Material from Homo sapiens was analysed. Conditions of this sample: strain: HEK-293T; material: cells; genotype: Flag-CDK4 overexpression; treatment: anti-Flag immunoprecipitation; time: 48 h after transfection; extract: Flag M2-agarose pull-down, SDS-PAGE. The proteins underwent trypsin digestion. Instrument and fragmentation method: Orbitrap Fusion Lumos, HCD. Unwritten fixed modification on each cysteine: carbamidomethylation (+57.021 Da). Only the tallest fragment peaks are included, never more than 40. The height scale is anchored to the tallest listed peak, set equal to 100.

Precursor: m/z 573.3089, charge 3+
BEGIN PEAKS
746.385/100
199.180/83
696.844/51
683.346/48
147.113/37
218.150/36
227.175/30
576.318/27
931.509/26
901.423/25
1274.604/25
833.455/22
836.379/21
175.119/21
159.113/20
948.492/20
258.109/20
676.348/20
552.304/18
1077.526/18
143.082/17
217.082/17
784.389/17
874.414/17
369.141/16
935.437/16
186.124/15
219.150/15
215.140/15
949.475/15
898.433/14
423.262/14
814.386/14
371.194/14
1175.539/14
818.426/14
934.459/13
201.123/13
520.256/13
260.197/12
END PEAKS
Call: none found
Precursor neutral mass: 1716.905 Da